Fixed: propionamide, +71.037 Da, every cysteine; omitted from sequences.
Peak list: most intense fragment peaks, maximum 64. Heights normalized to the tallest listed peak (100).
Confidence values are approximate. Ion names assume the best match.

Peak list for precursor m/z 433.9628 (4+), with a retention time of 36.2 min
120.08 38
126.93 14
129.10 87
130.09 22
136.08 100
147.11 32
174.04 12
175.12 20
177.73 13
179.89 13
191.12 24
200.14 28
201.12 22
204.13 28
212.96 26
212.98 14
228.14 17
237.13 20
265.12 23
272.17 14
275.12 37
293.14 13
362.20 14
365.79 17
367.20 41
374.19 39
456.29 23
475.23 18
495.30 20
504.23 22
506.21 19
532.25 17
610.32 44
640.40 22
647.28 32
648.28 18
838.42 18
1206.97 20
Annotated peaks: 147.11 y1 | 204.13 y2 | 367.20 y3 | 495.30 y4 | 610.32 y5 | 362.20 y6^2 | 838.42 y7 | 237.13 b2 | 374.19 b3 | 129.10 y1-H2O | 130.09 y1-NH3 | 475.23 y8-H2O^2 | 293.14 b5-H2O^2 | 265.12 TY internal | 275.12 HH internal | 504.23 HHQT internal | 136.08 imm(Y)
Possible identities:
1. VHHQTYEDIDKYGK (prob. 0.99)
Elemental formula: C77H113N21O25 | Mass error: +0.3 ppm | Explained intensity: 58% | Backbone bonds with an ion: 9 of 13 | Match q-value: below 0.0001 | Protein: Small ribosomal subunit protein mS22 (MRPS22, P82649) | Residues: 244-257 | Neutral mass: 1731.822 Da

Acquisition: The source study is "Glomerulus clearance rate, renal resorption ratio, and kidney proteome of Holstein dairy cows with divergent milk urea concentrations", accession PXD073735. Species sampled: Bos taurus. Conditions of this sample: strain: German Holstein; material: kidney cortex and medulla; medium: total mixed ration, 15% crude protein. The peptides result from digestion with trypsin. Source instrument: Q Exactive HF.